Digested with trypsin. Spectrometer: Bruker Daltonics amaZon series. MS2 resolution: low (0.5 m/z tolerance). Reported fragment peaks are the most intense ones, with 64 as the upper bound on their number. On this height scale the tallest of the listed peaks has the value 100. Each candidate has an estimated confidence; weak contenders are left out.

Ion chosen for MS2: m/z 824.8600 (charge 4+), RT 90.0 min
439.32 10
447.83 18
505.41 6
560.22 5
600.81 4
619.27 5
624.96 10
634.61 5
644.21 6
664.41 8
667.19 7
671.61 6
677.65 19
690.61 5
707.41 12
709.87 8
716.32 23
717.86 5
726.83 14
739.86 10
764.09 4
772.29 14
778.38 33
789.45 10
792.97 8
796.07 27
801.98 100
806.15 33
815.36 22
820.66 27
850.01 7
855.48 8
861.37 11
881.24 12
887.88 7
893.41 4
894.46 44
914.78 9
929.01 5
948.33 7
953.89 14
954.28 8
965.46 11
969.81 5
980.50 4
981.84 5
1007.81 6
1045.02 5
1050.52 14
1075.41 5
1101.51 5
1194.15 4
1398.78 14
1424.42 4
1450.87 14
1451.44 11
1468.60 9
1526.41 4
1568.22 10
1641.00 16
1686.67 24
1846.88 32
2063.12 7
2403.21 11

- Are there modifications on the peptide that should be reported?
  Modified: yes (carbamidomethylation on C23).

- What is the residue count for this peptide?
  A total of 28 residues.

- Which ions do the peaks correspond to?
  439.32 y3, 894.46 y7, 447.83 y7++, 965.46 y8, 806.15 y14++, 1846.88 y16, 2063.12 y18, 815.36 y21+++, 861.37 y22+++, 716.32 b6, 1686.67 b14, 644.21 b16+++, 677.65 b17+++, 739.86 b19+++, 778.38 b20+++, 2403.21 b21, 801.98 b21+++, 953.89 b25+++, 624.96 b15+++ or y11-H2O++, 855.48 y22-H2O+++ or y22-NH3+++, 820.66 prec-H2O++++

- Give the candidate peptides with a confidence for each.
  DNENKDHMLHTDVHWGTDADAPC(cam)VVYEK
Match confidence: 0.99
Alternative assignments: -

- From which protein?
  6-oxocyclohex-1-ene-1-carbonyl-CoA hydratase (oah, A0A975BRH0), residues 9 to 36.